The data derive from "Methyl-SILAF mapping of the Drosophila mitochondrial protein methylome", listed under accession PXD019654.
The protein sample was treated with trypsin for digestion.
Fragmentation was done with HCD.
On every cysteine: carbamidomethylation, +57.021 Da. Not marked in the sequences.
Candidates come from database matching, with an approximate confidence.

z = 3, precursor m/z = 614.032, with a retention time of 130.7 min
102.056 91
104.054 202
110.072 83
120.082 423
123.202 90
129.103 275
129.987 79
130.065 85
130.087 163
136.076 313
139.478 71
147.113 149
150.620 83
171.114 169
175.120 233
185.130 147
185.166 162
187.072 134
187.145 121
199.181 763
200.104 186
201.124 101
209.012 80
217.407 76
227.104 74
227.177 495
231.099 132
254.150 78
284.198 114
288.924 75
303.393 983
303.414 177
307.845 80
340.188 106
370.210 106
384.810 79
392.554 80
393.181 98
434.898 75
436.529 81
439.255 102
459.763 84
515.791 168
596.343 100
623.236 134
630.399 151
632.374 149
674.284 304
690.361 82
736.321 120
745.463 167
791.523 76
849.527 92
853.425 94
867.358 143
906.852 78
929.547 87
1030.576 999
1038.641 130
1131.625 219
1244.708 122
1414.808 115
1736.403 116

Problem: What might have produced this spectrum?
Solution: LLAQGLLTPGMLSELRK
Probability correct: 0.99

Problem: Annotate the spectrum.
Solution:
102.056: imm(E)
104.054: imm(M)
129.103: y1-H2O
130.087: y1-NH3
147.113: y1
199.181: a2
227.177: b2
284.198: int(GLL)
370.210: int(LAQG)
515.791: y9++
632.374: y5
745.463: y6
1030.576: y9
1131.625: y10
1244.708: y11
1414.808: y13

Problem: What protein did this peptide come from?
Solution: ATP-dependent RNA helicase SUV3 homolog, mitochondrial (Suv3, Q9VN03), residues 704 to 720.

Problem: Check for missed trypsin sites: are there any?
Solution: Cleavage did not occur after R16; the total is 1.